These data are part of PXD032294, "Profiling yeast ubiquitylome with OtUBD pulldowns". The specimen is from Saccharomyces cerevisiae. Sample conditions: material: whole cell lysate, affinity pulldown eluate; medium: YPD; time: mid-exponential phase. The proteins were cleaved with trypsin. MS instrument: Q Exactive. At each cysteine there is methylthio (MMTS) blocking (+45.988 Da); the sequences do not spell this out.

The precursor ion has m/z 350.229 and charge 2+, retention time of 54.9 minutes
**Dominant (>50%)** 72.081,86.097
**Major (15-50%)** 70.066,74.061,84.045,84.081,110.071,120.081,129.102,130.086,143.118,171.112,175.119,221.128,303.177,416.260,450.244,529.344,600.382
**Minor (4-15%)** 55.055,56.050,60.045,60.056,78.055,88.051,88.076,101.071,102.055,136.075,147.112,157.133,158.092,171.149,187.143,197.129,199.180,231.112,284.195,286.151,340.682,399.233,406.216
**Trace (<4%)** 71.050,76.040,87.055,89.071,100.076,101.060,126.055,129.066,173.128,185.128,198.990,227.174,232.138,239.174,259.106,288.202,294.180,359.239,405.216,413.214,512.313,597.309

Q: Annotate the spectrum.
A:
mz,ion
72.081,Imm-V
86.097,Imm-L/I
101.071,int GA-CO
129.066,int GA
143.118,a2
157.133,int AL-CO
158.092,y1-NH3
171.112,b2
175.119,y1
185.128,int AL
199.180,int LI-CO
227.174,int LI
284.195,b3
286.151,y3-NH3
303.177,y3
399.233,y4-NH3
416.260,y4
512.313,y5-NH3
529.344,y5
600.382,y6

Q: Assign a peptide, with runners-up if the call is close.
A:
1. VALIGAR, probability 99%